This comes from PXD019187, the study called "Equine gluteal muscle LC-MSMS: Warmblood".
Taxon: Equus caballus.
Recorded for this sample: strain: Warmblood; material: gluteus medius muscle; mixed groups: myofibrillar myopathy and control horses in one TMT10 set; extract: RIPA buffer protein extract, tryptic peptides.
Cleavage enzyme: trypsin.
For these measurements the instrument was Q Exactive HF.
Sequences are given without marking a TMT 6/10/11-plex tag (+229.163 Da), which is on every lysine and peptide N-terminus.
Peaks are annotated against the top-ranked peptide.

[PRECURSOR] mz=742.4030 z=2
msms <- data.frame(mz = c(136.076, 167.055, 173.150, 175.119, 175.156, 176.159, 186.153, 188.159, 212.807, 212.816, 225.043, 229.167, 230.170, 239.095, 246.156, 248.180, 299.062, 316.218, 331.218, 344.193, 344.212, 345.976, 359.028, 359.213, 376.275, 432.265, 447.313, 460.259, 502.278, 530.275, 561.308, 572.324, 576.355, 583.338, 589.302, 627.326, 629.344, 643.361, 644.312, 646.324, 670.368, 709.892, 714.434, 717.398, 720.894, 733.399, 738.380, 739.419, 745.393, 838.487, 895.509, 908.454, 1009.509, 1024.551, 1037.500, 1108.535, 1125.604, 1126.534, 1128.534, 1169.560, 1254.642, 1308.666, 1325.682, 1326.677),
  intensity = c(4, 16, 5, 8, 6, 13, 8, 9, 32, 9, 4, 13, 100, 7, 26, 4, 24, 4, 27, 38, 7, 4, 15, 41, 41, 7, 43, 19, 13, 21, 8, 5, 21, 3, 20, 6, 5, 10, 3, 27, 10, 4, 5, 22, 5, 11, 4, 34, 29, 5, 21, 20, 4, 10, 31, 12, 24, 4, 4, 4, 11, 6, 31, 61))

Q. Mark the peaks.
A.
mz,ion
376.275,y_1
447.313,y_2
576.355,y_3
739.419,y_4
838.487,y_5
895.509,y_6
1024.551,y_7
1125.604,y_8
359.213,b_1
460.259,b_2
589.302,b_3
646.324,b_4
745.393,b_5
908.454,b_6
1037.500,b_7
1108.535,b_8
331.218,a_1
432.265,a_2
561.308,a_3
717.398,a_5
1009.509,a_7
733.399,precursor-H2O++
136.076,imm Y
230.170,intact tag

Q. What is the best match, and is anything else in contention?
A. ETEGVYEAK (prob. 99%)